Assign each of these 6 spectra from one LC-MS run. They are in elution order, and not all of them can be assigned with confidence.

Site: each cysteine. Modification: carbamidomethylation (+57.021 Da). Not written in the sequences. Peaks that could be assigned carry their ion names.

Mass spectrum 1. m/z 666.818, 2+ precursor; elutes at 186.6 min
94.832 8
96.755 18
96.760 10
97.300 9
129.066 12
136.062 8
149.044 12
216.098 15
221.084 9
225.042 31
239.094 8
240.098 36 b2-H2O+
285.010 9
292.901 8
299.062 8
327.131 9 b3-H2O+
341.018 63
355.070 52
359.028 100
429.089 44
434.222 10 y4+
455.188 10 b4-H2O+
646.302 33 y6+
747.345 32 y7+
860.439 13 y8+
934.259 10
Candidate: EQSQITPDSEAK - 90%
Chemical formula: C54H89N15O24
Monoisotopic mass: 1331.6205 Da
Share of listed intensity explained: 25%

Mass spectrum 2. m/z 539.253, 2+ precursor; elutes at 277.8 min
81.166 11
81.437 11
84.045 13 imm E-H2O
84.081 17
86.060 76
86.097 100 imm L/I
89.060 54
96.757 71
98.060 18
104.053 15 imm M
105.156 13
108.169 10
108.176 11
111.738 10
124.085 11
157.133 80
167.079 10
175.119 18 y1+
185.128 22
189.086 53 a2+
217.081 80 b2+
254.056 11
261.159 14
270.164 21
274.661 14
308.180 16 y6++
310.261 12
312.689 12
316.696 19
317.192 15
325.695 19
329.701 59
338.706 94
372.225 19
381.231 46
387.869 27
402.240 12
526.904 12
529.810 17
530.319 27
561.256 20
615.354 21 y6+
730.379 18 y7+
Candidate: SEMDGNVLGR - 90%
Chemical formula: C42H72N14O17S
Monoisotopic mass: 1076.4921 Da
Share of listed intensity explained: 27%

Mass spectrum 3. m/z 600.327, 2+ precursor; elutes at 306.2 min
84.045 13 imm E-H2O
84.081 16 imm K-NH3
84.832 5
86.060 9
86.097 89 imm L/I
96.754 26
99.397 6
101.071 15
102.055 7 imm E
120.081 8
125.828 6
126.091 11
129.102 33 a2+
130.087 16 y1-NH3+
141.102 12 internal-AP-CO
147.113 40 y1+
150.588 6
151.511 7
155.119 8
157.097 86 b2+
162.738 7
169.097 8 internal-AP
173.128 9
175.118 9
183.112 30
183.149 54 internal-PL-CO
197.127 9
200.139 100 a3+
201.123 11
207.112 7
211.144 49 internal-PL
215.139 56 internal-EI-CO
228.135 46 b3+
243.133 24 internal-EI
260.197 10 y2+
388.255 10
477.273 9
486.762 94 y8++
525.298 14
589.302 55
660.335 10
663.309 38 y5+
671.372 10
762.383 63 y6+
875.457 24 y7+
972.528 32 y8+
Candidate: VGAPLVCNEIK - 99%
Chemical formula: C52H90N14O16S
Monoisotopic mass: 1198.6380 Da
Share of listed intensity explained: 75%

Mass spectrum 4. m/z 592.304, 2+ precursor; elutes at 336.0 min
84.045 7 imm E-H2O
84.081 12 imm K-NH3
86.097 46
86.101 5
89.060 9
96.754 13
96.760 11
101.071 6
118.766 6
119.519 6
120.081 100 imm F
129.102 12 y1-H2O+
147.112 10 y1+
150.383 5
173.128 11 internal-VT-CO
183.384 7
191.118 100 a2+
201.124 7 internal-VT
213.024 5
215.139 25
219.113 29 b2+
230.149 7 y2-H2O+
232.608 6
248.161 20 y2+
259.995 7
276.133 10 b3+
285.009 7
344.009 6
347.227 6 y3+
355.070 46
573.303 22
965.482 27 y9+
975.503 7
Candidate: AFGADEFVVTK - 99%
Chemical formula: C55H82N12O17
Monoisotopic mass: 1182.5921 Da
Share of listed intensity explained: 59%

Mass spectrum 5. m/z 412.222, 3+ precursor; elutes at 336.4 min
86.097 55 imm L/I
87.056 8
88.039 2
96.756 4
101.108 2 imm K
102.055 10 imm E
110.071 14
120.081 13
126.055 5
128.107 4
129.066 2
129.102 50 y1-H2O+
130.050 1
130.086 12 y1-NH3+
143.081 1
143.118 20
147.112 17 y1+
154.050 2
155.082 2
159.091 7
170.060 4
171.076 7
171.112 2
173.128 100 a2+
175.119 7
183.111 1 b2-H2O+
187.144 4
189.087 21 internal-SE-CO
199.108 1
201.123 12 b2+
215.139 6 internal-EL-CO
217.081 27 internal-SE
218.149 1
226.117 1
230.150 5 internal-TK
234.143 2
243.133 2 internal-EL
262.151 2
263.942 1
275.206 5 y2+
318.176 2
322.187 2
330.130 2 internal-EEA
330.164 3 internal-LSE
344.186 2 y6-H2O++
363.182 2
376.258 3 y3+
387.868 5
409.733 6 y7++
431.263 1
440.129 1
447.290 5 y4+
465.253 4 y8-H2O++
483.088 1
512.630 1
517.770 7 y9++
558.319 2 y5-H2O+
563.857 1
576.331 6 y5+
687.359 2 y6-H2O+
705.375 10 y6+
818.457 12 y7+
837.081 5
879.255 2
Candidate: SLSELEEATKK - 99%
Chemical formula: C52H91N13O21
Monoisotopic mass: 1233.6452 Da
Share of listed intensity explained: 73%

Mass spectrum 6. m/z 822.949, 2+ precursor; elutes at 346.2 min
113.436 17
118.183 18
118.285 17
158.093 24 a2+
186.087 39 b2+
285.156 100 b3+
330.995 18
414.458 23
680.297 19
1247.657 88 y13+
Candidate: NAVITGSTSGIGLDIAR - 60%

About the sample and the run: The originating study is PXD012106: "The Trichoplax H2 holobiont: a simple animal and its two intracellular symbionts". The sample was obtained from Trichoplax sp. H2. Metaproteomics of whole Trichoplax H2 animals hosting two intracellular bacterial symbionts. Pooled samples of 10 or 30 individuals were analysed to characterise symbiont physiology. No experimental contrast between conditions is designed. The sample: material: whole animals. Cleaved with trypsin. The instrument was Q Exactive, and the fragmentation method was HCD.